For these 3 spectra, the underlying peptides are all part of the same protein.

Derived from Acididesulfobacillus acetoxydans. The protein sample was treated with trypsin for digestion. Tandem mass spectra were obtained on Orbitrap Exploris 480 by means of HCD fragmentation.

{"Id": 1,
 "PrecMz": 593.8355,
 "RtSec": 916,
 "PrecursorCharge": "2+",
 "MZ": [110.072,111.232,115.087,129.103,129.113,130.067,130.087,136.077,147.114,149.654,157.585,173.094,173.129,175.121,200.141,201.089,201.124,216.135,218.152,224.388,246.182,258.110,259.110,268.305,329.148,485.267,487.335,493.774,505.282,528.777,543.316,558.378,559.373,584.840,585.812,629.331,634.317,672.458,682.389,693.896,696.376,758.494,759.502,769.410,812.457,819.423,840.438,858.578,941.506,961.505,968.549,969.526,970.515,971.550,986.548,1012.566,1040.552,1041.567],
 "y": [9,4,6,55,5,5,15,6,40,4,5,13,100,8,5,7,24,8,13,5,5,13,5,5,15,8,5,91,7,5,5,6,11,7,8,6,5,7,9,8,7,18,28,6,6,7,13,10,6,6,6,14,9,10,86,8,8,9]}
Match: TVPLRDTWAK (confidence 99%)
Labelled peaks: a2 at 173.129, y8^2 at 493.774, y8 at 986.548, y1-18 at 129.103, y1 at 147.114, b2 at 201.124, y1-17 at 130.087, b8 at 969.526, y2 at 218.152, b6 at 682.389, a9 at 1012.566, b8^2 at 485.267, b9 at 1040.552, y4 at 505.282, prec-18^2 at 584.840, y8-18 at 968.549, y9^2 at 543.316, y2-18 at 200.141, R immonium at 129.113

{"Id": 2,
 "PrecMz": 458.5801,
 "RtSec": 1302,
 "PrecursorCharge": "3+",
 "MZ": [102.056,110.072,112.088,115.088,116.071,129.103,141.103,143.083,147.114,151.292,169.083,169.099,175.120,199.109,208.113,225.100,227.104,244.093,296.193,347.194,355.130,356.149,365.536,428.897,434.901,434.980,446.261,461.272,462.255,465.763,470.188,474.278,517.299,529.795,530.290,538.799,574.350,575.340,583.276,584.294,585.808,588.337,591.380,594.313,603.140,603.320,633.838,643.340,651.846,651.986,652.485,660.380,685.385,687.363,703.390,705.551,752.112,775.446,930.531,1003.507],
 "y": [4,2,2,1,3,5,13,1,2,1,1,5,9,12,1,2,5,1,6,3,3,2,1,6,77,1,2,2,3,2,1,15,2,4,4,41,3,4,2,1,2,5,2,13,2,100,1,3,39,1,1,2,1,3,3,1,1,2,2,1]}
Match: APEENLELFRR (confidence 99%)
Labelled peaks: y9^2 at 603.320, y10^3 at 434.901, y8^2 at 538.799, y10^2 at 651.846, y7^2 at 474.278, y9-18^2 at 594.313, a2 at 141.103, internal PE-28 at 199.109, y1 at 175.120, y4^2 at 296.193, internal PE at 227.104, b2 at 169.099, y8-18^2 at 529.795, y8-17^2 at 530.290, E immonium at 102.056, y4-17 at 574.350, y10-17^2 at 643.340, y5-17 at 703.390, y4 at 591.380, internal PEENL at 583.276, y3-17 at 461.272, R-17 immonium at 112.088, internal PEE at 356.149, y7-17^2 at 465.763, y7-17 at 930.531, internal PEEN at 470.188, internal EN at 244.093

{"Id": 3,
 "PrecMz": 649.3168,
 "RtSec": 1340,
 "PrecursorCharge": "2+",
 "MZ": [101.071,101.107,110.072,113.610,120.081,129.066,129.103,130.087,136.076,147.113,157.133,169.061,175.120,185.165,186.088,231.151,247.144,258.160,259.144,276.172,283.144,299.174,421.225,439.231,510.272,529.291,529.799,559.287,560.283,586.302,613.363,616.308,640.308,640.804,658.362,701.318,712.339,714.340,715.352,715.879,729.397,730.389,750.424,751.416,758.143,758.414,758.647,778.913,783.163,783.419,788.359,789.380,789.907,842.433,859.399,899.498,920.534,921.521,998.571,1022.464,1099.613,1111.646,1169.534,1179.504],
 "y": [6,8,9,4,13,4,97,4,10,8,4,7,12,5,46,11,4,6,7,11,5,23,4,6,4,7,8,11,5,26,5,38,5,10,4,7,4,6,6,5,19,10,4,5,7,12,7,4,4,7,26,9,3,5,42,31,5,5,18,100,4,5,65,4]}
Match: KFYASDYFTR (confidence 99%)
Labelled peaks: b8 at 1022.464, y9 at 1169.534, y7 at 859.399, y4 at 586.302, y6 at 788.359, F immonium at 120.081, y1 at 175.120, b2 at 276.172, Y immonium at 136.076, prec-17^2 at 640.804, a1 at 101.107, b2-17 at 259.144, y5 at 701.318, b2-18 at 258.160, b3 at 439.231, prec-18^2 at 640.308, b3-18 at 421.225, b4 at 510.272, b6 at 712.339
Apparently also in the isolation window: GQIVGLLGPNGSGK (2+), giving y1 at 147.113, b2 at 186.088, b3 at 299.174, y6 at 559.287, y7 at 616.308, y8 at 729.397, y10 at 899.498, y11 at 998.571, y12 at 1111.646

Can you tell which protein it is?
Glutamine--tRNA ligase (glnS, A0A8S0VX68).

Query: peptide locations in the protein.
KFYASDYFTR (106-115), APEENLELFRR (159-169), TVPLRDTWAK (557-566).

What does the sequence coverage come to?
A total of 31 of 573 residues (5%).